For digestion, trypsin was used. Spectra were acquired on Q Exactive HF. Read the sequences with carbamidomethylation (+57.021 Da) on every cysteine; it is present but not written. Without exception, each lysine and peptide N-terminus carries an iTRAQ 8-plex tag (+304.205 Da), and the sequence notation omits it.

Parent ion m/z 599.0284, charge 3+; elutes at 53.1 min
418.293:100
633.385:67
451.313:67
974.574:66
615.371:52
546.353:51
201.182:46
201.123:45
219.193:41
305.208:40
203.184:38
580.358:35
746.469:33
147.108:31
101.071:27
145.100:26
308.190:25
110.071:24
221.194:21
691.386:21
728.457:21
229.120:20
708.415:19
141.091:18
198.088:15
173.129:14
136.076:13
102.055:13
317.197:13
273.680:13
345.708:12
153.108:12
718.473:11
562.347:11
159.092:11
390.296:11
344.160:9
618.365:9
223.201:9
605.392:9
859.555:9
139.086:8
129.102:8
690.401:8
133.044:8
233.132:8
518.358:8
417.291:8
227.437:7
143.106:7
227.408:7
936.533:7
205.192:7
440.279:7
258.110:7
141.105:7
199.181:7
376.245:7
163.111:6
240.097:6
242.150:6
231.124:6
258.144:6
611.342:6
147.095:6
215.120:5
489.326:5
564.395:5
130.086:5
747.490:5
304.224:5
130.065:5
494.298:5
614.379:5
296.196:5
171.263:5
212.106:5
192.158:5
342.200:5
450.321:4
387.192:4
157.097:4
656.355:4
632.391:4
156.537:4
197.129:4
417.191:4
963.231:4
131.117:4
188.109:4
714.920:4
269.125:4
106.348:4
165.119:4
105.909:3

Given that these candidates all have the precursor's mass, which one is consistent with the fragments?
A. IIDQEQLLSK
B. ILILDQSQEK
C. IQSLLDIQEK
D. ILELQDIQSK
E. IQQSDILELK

C; IQSLLDIQEK.

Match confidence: firm, 99%
Interpreted peaks: immonium Q 101.071, immonium E 102.055, internal SL-28 173.129, internal SL 201.123, internal LD 229.120, internal IQ 242.150, internal LLD 342.200, y3-18(2+) 345.708, a1 390.296, b1 418.293, y1 451.313, a2 518.358, b2 546.353, y2-18 562.347, y2 580.358, a3 605.392, b3-18 615.371, b3 633.385, y3-18 690.401, y3-17 691.386, y3 708.415, a4 718.473, b4-18 728.457, b4 746.469, b5 859.555, y5 936.533, b6 974.574